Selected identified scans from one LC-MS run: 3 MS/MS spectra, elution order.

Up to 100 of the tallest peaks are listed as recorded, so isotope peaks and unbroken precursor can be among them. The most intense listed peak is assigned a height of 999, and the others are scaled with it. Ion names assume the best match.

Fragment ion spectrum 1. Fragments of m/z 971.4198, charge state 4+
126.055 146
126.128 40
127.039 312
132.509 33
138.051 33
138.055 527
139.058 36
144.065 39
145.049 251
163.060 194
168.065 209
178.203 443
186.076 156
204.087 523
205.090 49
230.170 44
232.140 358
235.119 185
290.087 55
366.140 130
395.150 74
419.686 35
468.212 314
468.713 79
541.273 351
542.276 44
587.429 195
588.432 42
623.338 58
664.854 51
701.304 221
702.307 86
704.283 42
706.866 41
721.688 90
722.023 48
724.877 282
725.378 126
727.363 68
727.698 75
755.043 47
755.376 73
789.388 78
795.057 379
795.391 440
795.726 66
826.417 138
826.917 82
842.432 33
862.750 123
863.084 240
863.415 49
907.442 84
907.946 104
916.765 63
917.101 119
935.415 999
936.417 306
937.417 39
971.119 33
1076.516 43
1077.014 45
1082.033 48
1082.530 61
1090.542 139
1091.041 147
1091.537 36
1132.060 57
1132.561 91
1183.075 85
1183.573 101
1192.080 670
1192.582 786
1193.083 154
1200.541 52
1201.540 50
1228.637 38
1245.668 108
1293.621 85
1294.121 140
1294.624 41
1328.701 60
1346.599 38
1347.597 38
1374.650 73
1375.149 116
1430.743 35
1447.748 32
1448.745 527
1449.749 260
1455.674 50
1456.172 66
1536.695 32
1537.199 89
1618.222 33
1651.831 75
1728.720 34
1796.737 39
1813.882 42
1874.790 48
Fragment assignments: 232.14 is y2 +GR, 541.27 is y5 +PPD, 701.30 is y6 +C[+57.0215], 419.69 is y7(2+) +H, 935.42 is y8 +P, 468.21 is y8(2+), 587.43 is b1 +[+229.1629]-K[+229.1629], 1245.67 is b7, 623.34 is b7(2+), 1228.64 is b7-NH3, 138.06 is oxonium HexNAc fragment, 144.07 is oxonium HexNAc fragment, 168.07 is oxonium HexNAc-2H2O, 186.08 is oxonium HexNAc-H2O, 204.09 is oxonium HexNAc, 366.14 is oxonium HexHexNAc, 727.36 is Y0(3+), 795.06 is Y1(3+), 862.75 is Y2(3+), 916.77 is Y3(3+), 1090.54 is Y0(2+), 1192.08 is Y1(2+), 1293.62 is Y2(2+), 1374.65 is Y3(2+), 1455.67 is Y4(2+), 1536.70 is Y5(2+), 235.12 is int. PH, 395.15 is int. PHC[+57.0215], 704.28 is int. PHC[+57.0215]PPD, 230.17 is cleaved tag, 126.13 is reporter ion, 139.06 is oxonium HexNAc fragment iso1, 205.09 is oxonium HexNAc iso1, 468.71 is y8(2+) iso1, 542.28 is y5 iso1, 588.43 is b1 iso1, 702.31 is y6 iso1, 727.70 is Y0(3+) iso1, 795.39 is Y1(3+) iso1, 795.73 is Y1(3+) iso2, 863.08 is Y2(3+) iso1, 863.42 is Y2(3+) iso2, 917.10 is Y3(3+) iso1, 936.42 is y8 iso1, 937.42 is y8 iso2, 1091.04 is Y0(2+) iso1, 1091.54 is Y0(2+) iso2, 1192.58 is Y1(2+) iso1, 1193.08 is Y1(2+) iso2, 1294.12 is Y2(2+) iso1, 1294.62 is Y2(2+) iso2, 1375.15 is Y3(2+) iso1, 1456.17 is Y4(2+) iso1, 1537.20 is Y5(2+) iso1
Top candidate: [+229.1629]-K[+229.1629]PC[+57.0215]N[+1702.5813]ATDPHC[+57.0215]PPDGR
Match probability: 90%
Bonds covered: 6 of 14

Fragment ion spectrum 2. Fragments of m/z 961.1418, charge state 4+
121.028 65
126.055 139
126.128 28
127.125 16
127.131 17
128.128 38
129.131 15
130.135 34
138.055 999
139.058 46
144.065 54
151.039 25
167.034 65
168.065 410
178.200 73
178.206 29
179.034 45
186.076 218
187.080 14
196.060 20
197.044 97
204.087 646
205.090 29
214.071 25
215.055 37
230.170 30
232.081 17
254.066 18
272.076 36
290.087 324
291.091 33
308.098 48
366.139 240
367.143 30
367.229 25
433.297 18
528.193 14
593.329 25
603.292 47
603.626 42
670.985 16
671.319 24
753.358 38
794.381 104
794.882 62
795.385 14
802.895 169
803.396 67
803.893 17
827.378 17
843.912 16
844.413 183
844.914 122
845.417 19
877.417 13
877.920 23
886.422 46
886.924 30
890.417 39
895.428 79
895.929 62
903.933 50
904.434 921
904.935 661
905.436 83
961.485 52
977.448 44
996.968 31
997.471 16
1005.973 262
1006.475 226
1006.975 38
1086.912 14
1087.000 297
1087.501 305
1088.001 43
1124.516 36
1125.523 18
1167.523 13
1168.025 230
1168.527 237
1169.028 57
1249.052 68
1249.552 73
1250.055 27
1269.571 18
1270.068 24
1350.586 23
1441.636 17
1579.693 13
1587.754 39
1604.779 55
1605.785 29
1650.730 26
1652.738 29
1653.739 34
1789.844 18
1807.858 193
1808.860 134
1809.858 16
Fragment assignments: 433.30 is y2 +GK[+229.1629], 593.33 is y3 +C[+57.0215], 753.36 is y4 +C[+57.0215], 890.42 is y5 +H, 977.45 is y6 +S, 1124.52 is y7 +F, 367.23 is b1 +[+229.1629]-H, 138.06 is oxonium HexNAc fragment, 144.07 is oxonium HexNAc fragment, 168.07 is oxonium HexNAc-2H2O, 186.08 is oxonium HexNAc-H2O, 204.09 is oxonium HexNAc, 290.09 is oxonium NeuGc-H2O, 308.10 is oxonium NeuGc, 366.14 is oxonium HexHexNAc, 528.19 is oxonium Hex2HexNAc, 603.29 is Y1(3+), 670.99 is Y2(3+), 802.90 is Y0(2+), 904.43 is Y1(2+), 1005.97 is Y2(2+), 1087.00 is Y3(2+), 1168.03 is Y4(2+), 1249.05 is Y5(2+), 1604.78 is Y0, 1807.86 is Y1, 230.17 is cleaved tag, 126.13 is reporter ion, 127.13 is reporter ion, 127.13 is reporter ion, 128.13 is reporter ion, 129.13 is reporter ion, 130.14 is reporter ion, 139.06 is oxonium HexNAc fragment iso1, 187.08 is oxonium HexNAc-H2O iso1, 205.09 is oxonium HexNAc iso1, 291.09 is oxonium NeuGc-H2O iso1, 367.14 is oxonium HexHexNAc iso1, 603.63 is Y1(3+) iso1, 671.32 is Y2(3+) iso1, 803.40 is Y0(2+) iso1, 803.89 is Y0(2+) iso2, 904.94 is Y1(2+) iso1, 905.44 is Y1(2+) iso2, 1006.48 is Y2(2+) iso1, 1006.98 is Y2(2+) iso2, 1087.50 is Y3(2+) iso1, 1088.00 is Y3(2+) iso2, 1125.52 is y7 iso1, 1168.53 is Y4(2+) iso1, 1169.03 is Y4(2+) iso2, 1249.55 is Y5(2+) iso1, 1250.06 is Y5(2+) iso2, 1605.79 is Y0 iso1, 1808.86 is Y1 iso1, 1809.86 is Y1 iso2
Top candidate: [+229.1629]-HN[+2236.7623]FSHC[+57.0215]C[+57.0215]GK[+229.1629]
Match probability: 90%
Bonds covered: 7 of 8

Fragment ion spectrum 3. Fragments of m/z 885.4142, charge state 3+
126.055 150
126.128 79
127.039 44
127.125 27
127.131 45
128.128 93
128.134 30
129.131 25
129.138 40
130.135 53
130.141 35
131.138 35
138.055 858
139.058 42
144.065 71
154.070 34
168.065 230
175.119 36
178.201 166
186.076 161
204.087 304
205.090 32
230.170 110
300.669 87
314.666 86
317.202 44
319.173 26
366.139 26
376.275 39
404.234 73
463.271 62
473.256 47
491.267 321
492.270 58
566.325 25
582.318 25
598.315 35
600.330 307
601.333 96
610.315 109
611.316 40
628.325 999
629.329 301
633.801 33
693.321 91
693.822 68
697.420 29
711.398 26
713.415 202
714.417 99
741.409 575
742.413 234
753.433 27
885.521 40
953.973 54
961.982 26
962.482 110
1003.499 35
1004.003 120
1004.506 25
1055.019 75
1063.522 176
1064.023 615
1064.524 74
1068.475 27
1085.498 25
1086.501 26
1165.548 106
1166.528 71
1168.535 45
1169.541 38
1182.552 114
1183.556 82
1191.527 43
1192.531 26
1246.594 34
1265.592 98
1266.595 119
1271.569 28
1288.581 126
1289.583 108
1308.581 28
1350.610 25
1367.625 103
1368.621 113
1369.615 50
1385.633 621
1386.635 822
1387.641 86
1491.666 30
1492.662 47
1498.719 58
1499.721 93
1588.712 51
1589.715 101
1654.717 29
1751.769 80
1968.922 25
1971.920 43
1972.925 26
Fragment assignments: 175.12 is y1 +R, 319.17 is y3 +SG, 1085.50 is y10, 1182.55 is y11 +P, 317.20 is b1 +[+229.1629]-S, 404.23 is b2 +S, 491.27 is b3 +S, 628.33 is b4 +H, 314.67 is b4(2+), 741.41 is b5 +L, 1068.48 is y10-NH3, 473.26 is b3-H2O, 610.32 is b4-H2O, 463.27 is a3, 600.33 is a4, 713.42 is a5, 138.06 is oxonium HexNAc fragment, 144.07 is oxonium HexNAc fragment, 168.07 is oxonium HexNAc-2H2O, 186.08 is oxonium HexNAc-H2O, 204.09 is oxonium HexNAc, 366.14 is oxonium HexHexNAc, 961.98 is Y0(2+), 1063.52 is Y1(2+), 230.17 is cleaved tag, 126.13 is reporter ion, 127.13 is reporter ion, 127.13 is reporter ion, 128.13 is reporter ion, 128.13 is reporter ion, 129.13 is reporter ion, 129.14 is reporter ion, 130.14 is reporter ion, 130.14 is reporter ion, 131.14 is reporter ion, 139.06 is oxonium HexNAc fragment iso1, 205.09 is oxonium HexNAc iso1, 492.27 is b3 iso1, 601.33 is a4 iso1, 611.32 is b4-H2O iso1, 629.33 is b4 iso1, 714.42 is a5 iso1, 742.41 is b5 iso1, 962.48 is Y0(2+) iso1, 1064.02 is Y1(2+) iso1, 1064.52 is Y1(2+) iso2, 1086.50 is y10 iso1, 1183.56 is y11 iso1
Top candidate: [+229.1629]-SSSHLPPSSYFN[+730.2644]ASGR isolated at M+1
Match probability: 90%
Bonds covered: 8 of 15

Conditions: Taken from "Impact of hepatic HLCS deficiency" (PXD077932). The sample was taken from Mus musculus. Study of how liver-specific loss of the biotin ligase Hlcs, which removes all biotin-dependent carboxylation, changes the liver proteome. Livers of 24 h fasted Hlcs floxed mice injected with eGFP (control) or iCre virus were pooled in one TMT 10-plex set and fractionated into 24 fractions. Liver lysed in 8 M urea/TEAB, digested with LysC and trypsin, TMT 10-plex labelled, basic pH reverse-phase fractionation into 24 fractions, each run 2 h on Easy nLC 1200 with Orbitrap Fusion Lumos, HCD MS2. Experimental condition: run type: fraction series; material: liver; genotype: Hlcs floxed; time: 24 h fasted; tmt mix: eGFP-injected control and iCre-injected Hlcs liver knockout; fraction: 15. Proteolytic enzyme: trypsin. Measured on Orbitrap Fusion Lumos (HCD).